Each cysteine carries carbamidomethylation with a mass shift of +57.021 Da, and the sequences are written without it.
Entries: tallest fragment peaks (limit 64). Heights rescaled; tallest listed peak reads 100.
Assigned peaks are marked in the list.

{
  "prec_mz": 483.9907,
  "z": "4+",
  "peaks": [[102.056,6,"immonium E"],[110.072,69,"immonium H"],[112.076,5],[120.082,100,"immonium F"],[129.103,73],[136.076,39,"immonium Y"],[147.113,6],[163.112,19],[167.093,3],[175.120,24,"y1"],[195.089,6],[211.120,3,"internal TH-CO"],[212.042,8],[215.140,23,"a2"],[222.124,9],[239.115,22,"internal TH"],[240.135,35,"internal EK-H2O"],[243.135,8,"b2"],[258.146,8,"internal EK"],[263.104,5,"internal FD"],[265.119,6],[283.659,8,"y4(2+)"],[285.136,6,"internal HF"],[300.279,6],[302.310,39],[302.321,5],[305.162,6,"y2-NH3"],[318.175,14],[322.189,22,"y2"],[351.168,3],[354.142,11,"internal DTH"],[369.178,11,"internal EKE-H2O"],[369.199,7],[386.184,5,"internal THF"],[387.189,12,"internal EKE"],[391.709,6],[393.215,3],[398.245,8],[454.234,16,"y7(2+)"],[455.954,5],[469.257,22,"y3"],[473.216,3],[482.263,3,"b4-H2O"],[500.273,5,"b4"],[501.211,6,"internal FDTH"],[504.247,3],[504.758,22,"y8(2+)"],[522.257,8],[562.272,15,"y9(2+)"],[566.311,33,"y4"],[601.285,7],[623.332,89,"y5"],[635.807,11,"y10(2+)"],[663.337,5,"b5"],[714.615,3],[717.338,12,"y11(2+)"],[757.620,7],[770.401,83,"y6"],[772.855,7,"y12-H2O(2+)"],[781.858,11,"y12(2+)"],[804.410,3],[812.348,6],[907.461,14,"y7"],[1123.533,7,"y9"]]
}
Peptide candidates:
1. LEKEYFDTHFGPFFR [99%]
Chemical formula: C94H125N21O24
Theoretical neutral mass: 1931.9206 Da
Precursor error: +6.7 ppm
Intensity explained: 74%
Bonds covered: 13 of 14
Residues whose order the peaks leave open: L1-E2

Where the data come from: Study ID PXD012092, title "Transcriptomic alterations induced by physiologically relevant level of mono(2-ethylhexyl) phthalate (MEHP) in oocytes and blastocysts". Sampled organism(s): Bos taurus. Pooled oocytes lysed in 8 M urea, reduced, alkylated, trypsin digested, desalted on Oasis HLB; nanoAcquity UPLC with a T3 HSS C18 column and a 155 min gradient; Q Exactive HF, DDA Top20. Experimental condition: material: in vitro matured oocytes (pool of 200). Proteins were digested with trypsin.